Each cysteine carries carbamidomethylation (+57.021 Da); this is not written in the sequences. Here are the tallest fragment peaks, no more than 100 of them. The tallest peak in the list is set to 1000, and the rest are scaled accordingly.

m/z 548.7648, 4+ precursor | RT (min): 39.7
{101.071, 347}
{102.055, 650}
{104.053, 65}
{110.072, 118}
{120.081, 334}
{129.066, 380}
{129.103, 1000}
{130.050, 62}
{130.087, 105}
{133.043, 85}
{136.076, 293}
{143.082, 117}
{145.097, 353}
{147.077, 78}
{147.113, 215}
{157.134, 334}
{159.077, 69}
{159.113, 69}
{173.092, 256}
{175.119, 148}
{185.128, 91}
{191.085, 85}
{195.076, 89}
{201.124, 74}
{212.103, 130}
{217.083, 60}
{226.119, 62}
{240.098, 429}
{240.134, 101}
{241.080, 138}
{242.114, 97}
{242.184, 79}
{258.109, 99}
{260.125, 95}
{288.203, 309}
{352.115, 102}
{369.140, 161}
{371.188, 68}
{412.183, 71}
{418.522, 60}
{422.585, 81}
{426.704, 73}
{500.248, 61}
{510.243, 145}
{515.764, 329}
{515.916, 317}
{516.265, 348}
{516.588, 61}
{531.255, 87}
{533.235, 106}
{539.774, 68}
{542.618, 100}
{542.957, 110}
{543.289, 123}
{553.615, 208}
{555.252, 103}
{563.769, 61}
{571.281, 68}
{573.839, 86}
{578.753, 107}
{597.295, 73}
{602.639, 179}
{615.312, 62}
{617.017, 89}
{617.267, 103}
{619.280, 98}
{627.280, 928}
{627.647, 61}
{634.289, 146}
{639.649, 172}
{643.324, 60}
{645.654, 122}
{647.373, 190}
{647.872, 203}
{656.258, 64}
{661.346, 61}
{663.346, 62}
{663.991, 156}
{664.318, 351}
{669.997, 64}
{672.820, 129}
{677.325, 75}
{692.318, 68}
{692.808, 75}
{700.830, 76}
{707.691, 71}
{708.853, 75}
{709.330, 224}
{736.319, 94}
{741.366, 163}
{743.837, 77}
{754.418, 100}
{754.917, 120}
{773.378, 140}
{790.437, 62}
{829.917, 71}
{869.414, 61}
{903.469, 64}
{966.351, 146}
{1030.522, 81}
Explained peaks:
147.113  y(1)
741.366  y(7)
371.188  y(7)^2
869.414  y(8)
563.769  y(10)^2
709.330  y(12)^2
773.378  y(13)^2
515.916  y(13)^3
829.917  y(14)^2
553.615  y(14)^3
602.639  y(15)^3
645.654  y(16)^3
258.109  b(2)
129.103  y(1)-H2O
130.087  y(1)-NH3
173.092  y(3)-NH3^2
426.704  y(8)-NH3^2
555.252  y(10)-NH3^2
619.280  y(11)-NH3^2
240.098  b(2)-H2O
241.080  b(2)-NH3
369.140  b(3)-H2O
102.055  a(1)
101.071  imm(Q)
110.072  imm(H)
120.081  imm(F)
136.076  imm(Y)
ID: EQEFLKYQQEQGGHQSQK
Reliability: high
Modified residues: none
Monoisotopic mass: 2191.0294 Da
Matched intensity: 39%
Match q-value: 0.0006
Observed mass: 2191.030 Da
Peptide ends: one end was not made by the enzyme

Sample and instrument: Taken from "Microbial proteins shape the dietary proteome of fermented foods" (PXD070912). Sample details: material: tempeh; extract: SDS lysate, S-Trap tryptic peptides. The peptides come from proteins digested with trypsin. Acquisition details: instrument Orbitrap Exploris 480, fragmentation HCD.